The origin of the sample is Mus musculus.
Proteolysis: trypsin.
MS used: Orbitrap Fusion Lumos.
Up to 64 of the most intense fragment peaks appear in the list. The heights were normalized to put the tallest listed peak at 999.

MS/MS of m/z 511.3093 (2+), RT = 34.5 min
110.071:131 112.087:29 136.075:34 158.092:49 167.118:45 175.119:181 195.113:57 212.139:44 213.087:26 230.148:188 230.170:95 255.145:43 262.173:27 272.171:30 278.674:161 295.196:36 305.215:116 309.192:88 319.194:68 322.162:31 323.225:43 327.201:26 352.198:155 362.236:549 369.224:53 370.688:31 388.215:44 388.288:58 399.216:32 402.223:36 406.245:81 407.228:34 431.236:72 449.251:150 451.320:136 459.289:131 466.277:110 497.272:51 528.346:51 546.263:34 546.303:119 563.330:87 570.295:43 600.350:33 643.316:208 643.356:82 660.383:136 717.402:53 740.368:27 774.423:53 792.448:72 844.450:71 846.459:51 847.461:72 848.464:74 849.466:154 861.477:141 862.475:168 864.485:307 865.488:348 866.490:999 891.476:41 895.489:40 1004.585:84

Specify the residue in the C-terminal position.
Arginine [R].

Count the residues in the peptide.
7 residues long.

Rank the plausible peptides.
(tmtpro)-GPPPPPR
Probability: 0.99

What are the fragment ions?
[(175.119, "y1"), (272.171, "y2"), (369.224, "y3"), (466.277, "y4"), (563.330, "y5"), (660.383, "y6"), (362.236, "b1"), (459.289, "b2"), (158.092, "y1-17"), (255.145, "y2-17"), (352.198, "y3-17"), (449.251, "y4-17"), (546.303, "y5-17"), (643.356, "y6-17"), (528.346, "a3"), (112.087, "R-17 immonium"), (305.215, "cleaved tag")]

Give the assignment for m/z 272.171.
m/z 272.171 = y2; the last 2 residues (PR), charge 1+.

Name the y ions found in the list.
y1, y2, y3, y4, y5 and y6.

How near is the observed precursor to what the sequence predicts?
The error is -0.1 ppm, given a calculated m/z of 511.3093.